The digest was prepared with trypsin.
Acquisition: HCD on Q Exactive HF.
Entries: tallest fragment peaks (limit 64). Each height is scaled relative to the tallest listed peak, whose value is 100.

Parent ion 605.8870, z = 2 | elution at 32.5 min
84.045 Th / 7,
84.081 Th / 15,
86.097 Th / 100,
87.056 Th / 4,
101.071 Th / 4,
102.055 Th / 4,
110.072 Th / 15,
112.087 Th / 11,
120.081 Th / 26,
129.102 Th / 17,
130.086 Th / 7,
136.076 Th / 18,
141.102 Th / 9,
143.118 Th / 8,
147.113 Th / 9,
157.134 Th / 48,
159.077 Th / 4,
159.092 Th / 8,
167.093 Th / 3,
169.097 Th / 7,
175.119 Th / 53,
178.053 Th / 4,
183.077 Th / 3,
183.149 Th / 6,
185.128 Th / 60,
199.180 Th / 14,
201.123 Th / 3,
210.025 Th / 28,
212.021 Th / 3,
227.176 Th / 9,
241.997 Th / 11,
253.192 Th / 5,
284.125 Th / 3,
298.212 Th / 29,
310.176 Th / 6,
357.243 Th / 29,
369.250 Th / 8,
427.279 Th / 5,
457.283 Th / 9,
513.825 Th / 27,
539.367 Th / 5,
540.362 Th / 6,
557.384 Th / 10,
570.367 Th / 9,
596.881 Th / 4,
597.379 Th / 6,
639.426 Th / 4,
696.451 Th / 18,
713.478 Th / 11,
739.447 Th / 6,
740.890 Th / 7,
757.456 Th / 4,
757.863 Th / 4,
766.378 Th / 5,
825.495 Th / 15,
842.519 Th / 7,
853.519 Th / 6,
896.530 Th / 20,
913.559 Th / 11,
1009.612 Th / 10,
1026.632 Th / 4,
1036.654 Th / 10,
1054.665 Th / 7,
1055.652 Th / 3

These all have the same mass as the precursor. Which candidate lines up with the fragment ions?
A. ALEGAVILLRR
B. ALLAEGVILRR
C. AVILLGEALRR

B, namely ALLAEGVILRR. b and y ions matched: 7 for A, 13 for B and 3 for C.

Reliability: almost certain, 99%
Fragment ions:
* 84.045 = E-H2O immonium
* 86.097 = L/I immonium
* 102.055 = E immonium
* 112.087 = R-NH3 immonium
* 157.134 = a2
* 175.119 = y1
* 185.128 = b2
* 199.180 = int LL-CO
* 227.176 = int LL
* 298.212 = b3
* 357.243 = y6 2+
* 369.250 = b4
* 427.279 = y3-NH3
* 457.283 = y8 2+
* 513.825 = y9 2+
* 540.362 = y4-NH3
* 557.384 = y4
* 570.367 = y10 2+
* 596.881 = p-H2O 2+
* 639.426 = y5-NH3
* 696.451 = y6-NH3
* 713.478 = y6
* 825.495 = y7-NH3
* 842.519 = y7
* 896.530 = y8-NH3
* 913.559 = y8
* 1009.612 = y9-NH3
* 1036.654 = b10